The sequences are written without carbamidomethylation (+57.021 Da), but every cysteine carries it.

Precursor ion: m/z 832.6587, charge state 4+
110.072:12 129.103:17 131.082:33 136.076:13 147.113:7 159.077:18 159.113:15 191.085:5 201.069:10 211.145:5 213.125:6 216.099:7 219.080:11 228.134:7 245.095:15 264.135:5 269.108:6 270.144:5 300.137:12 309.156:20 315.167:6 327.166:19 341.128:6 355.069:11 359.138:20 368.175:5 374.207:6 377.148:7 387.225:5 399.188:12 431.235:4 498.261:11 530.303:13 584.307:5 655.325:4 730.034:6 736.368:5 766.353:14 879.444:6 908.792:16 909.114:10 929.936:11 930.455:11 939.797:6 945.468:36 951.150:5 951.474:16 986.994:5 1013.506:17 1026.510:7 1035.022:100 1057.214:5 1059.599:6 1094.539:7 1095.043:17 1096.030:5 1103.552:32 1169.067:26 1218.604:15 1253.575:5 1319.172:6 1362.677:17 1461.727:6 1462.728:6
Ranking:
#1 SAMSVQSSLVMHPIYAYGSEEQRQKYLPQ, 0.90
Modifications: none
Molecular formula: C146H227N39O46S2
Intensity explained: 32%
Cleavages seen: 10 of 28
From protein: Glutaryl-CoA dehydrogenase, mitochondrial (GCDH, Q92947)
Protein positions: 139-167
Neutral mass: 3326.606 Da
Annotation:
110.072 12 immonium H
129.103 17 unassigned
131.082 33 a2
136.076 13 immonium Y
147.113 7 unassigned
159.077 18 b2
159.113 15 unassigned
191.085 5 unassigned
201.069 10 unassigned
211.145 5 unassigned
213.125 6 unassigned
216.099 7 unassigned
219.080 11 unassigned
228.134 7 unassigned
245.095 15 unassigned
264.135 5 unassigned
269.108 6 unassigned
270.144 5 unassigned
300.137 12 unassigned
309.156 20 unassigned
315.167 6 internal SVQ
327.166 19 unassigned
341.128 6 unassigned
355.069 11 unassigned
359.138 20 b4-H2O
368.175 5 internal VMH
374.207 6 internal PIY
377.148 7 b4
387.225 5 internal SSLV
399.188 12 unassigned
431.235 4 internal SLVM
498.261 11 unassigned
530.303 13 unassigned
584.307 5 unassigned
655.325 4 unassigned
730.034 6 unassigned
736.368 5 y18 3+
766.353 14 unassigned
879.444 6 unassigned
908.792 16 y23 3+
909.114 10 unassigned
929.936 11 unassigned
930.455 11 y15 2+
939.797 6 unassigned
945.468 36 unassigned
951.150 5 unassigned
951.474 16 y24 3+
986.994 5 y16 2+
1013.506 17 y26 3+
1026.510 7 y17-H2O 2+
1035.022 100 unassigned
1057.214 5 unassigned
1059.599 6 unassigned
1094.539 7 unassigned
1095.043 17 y18-H2O 2+
1096.030 5 unassigned
1103.552 32 unassigned
1169.067 26 unassigned
1218.604 15 unassigned
1253.575 5 unassigned
1319.172 6 y22 2+
1362.677 17 y23 2+
1461.727 6 unassigned
1462.728 6 y12

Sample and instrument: Sample source (organism): Homo sapiens. The fragments were produced by HCD.